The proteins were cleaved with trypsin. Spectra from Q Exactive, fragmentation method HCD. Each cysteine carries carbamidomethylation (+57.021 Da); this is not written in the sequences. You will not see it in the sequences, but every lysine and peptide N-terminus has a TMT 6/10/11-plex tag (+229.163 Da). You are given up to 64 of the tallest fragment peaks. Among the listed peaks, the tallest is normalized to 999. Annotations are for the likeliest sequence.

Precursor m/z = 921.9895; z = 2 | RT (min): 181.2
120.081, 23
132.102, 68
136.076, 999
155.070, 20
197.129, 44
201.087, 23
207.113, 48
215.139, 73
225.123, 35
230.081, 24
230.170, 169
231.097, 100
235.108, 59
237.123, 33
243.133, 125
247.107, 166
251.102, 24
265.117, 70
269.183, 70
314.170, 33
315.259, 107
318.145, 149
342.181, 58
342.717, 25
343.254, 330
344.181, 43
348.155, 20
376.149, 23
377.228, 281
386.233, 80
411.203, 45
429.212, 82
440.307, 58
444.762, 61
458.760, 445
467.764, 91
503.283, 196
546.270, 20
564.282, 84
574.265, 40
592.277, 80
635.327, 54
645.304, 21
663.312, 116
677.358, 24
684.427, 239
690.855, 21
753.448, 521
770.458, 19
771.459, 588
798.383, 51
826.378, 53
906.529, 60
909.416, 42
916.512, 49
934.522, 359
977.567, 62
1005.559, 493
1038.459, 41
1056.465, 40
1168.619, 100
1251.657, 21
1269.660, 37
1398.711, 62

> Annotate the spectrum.
132.102 y1 +I, 343.254 b1 +L, 440.307 b2 +P, 684.427 b4 +PF, 771.459 b5 +S, 934.522 b6 +Y, 1005.559 b7 +A, 1168.619 b8 +Y, 1269.660 b9 +T, 1398.711 b10 +E, 314.170 y3-18, 753.448 b5-18, 916.512 b6-18, 1251.657 b9-18, 315.259 a1, 906.529 a6, 977.567 a7, 201.087 int(EA), 207.113 int(FS-28), 215.139 int(EL-28), 225.123 int(EL-18), 231.097 int(TE), 235.108 int(FS), 237.123 int(YT-28), 243.133 int(EL), 247.107 int(YT-18), 251.102 int(SY), 265.117 int(YT), 342.181 int(PPF), 344.181 int(TEL), 429.212 int(PPFS), 592.277 int(PPFSY), 663.312 int(PPFSYA), 120.081 imm. F, 136.076 imm. Y, 230.170 cleaved tag

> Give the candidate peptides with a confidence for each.
LPPFSYAYTELEAI, probability 0.98